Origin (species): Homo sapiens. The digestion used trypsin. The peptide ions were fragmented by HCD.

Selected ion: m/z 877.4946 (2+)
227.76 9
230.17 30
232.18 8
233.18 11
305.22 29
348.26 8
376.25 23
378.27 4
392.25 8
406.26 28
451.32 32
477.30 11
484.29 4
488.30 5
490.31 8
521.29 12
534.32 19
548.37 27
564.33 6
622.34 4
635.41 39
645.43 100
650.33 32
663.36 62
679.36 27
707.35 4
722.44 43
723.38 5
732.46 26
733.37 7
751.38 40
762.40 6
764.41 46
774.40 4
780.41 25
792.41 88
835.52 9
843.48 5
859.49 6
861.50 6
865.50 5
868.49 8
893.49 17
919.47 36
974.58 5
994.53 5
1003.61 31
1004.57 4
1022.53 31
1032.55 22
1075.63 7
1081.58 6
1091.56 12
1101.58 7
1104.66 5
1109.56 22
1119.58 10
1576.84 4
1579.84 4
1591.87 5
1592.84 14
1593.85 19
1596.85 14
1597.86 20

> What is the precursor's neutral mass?
(m/z − 1.00728) × 2 = 1752.975 Da.

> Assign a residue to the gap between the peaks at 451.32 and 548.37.
The two peaks differ by 97.05; this matches proline (P), residue mass 97.05.

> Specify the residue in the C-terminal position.
It is lysine (K).

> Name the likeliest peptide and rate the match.
1) [TMTpro]-ATSDTLESPPK[TMTpro]	99%

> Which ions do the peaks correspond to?
451.32: y1
548.37: y2
645.43: y3
732.46: y4
861.50: y5
974.58: y6
1075.63: y7
376.25: b1
477.30: b2
564.33: b3
679.36: b4
780.41: b5
893.49: b6
1022.53: b7
1109.56: b8
843.48: y5-18
762.40: b5-18
1091.56: b8-18
348.26: a1
865.50: a6
1081.58: a8
868.49: precursor-18^2
305.22: whole tag

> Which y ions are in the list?
y1, y2, y3, y4, y5, y6 and y7.

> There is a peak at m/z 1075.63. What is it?
Ion y7 is the peak at m/z 1075.63: the last 7 residues (TLESPPK), charge 1+.

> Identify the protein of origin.
Ubiquitin carboxyl-terminal hydrolase 1 (USP1, O94782), residues 306 to 316.

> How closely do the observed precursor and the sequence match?
The calculated m/z comes out at 877.4950, for an error of -0.5 ppm.